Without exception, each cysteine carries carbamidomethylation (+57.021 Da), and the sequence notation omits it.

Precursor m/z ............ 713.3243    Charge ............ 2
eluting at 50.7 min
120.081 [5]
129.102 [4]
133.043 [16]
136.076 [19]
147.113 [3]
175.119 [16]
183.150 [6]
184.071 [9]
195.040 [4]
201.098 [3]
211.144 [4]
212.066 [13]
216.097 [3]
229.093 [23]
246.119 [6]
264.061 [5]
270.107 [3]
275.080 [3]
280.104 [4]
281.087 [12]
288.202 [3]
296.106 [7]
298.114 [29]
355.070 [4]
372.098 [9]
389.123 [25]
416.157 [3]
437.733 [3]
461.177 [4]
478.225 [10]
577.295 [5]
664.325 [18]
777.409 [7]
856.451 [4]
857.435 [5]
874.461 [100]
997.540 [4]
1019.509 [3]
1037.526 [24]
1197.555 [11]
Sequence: NNCYPISVSSER, probability 0.99
Modifications: only the fixed ones | Calculated monoisotopic mass: 1424.6354 Da | Bonds covered: 8 of 11 | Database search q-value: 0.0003 | Precursor neutral mass: 1424.634 Da
Annotated peaks:
* 133.043 = imm C(cam)
* 136.076 = imm Y
* 175.119 = y1
* 183.150 = int PI-CO
* 201.098 = a2
* 211.144 = int PI
* 212.066 = b2-NH3
* 229.093 = b2
* 275.080 = int NC
* 372.098 = b3-NH3
* 389.123 = b3
* 437.733 = y8^2+
* 478.225 = y4
* 577.295 = y5
* 664.325 = y6
* 777.409 = y7
* 856.451 = y8-H2O
* 857.435 = y8-NH3
* 874.461 = y8
* 1019.509 = y9-H2O
* 1037.526 = y9
* 1197.555 = y10

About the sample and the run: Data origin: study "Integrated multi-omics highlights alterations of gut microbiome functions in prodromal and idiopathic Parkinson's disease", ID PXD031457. Fecal proteins reduced (DTT), alkylated (iodoacetamide), SP3 bead clean-up, trypsin digestion, two peptide elution fractions; nanoLC on Acclaim PepMap C18 coupled via TriVersa NanoMate to Q Exactive HF, full MS 350-1550 m/z at 120,000 resolution, label-free. The sample: organism: human gut metagenome; material: feces. Protease used: trypsin. Instrument | Q Exactive HF.